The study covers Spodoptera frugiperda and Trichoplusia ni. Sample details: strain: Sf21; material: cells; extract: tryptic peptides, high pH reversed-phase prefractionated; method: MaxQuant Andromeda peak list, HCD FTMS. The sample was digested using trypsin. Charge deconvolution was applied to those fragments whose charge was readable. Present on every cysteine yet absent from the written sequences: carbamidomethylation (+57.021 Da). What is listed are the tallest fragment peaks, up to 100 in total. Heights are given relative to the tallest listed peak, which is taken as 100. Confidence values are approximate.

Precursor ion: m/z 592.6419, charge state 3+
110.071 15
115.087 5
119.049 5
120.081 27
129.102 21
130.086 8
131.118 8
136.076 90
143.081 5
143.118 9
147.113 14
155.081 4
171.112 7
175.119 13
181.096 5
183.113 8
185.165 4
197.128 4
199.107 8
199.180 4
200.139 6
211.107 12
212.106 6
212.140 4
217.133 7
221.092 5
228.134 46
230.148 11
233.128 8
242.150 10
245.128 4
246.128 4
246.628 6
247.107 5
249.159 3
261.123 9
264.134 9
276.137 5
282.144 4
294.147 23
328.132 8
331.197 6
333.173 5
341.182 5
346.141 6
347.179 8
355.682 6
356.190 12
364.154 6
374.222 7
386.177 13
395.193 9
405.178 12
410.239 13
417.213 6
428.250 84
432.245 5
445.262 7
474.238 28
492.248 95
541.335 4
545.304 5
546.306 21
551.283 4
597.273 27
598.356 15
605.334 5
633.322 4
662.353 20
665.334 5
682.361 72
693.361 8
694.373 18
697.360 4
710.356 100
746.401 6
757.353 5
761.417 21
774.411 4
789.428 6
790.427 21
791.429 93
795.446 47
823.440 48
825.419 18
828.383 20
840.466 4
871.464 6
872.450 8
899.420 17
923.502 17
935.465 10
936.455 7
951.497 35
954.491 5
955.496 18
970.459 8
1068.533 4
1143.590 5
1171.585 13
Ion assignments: {"y1-H2O+": 129.10, "y1-NH3+": 130.09, "imm. Y": 136.08, "internal-GL-CO": 143.12, "y1+": 147.11, "internal-PG": 155.08, "internal-GL": 171.11, "internal-PT-H2O": 181.10, "internal-PT": 199.11, "internal-YG": 221.09, "internal-GGL": 228.13, "y2-CH4SO+": 230.15, "internal-LQ": 242.15, "y4++": 246.63, "y2-H2O+": 276.14, "y2+": 294.15, "internal-PTM(ox)-H2O": 328.13, "y3-CH4SO+": 331.20, "internal-PTM(ox)": 346.14, "b7++": 355.68, "b3+": 386.18, "y3+": 395.19, "y4-CH4SO+": 428.25, "y4-H2O+": 474.24, "y4+": 492.25, "y5-CH4SO+": 541.34, "b6+": 597.27, "y6-CH4SO+": 598.36, "y5+": 605.33, "y6+": 662.35, "b13-H2O++": 682.36, "b7+": 710.36, "y7-CH4SO+": 761.42, "a8+": 795.45, "b8+": 823.44, "y7+": 825.42, "a9+": 923.50, "y8-H2O+": 935.47, "y8-NH3+": 936.46, "b9+": 951.50, "a11+": 1143.59, "b11+": 1171.59}
Putative peptide: NDRPGGLLQYGIPTM(ox)K
ID confidence: 99%
PTMs: oxidation on M15; Chemical formula: C77H126N22O24S; Calculated mass: 1774.9036 Da; Precursor error: +0.1 ppm; Explained intensity: 64%; Cleavages seen: 11 of 15; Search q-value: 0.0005; Precursor neutral mass: 1774.904 Da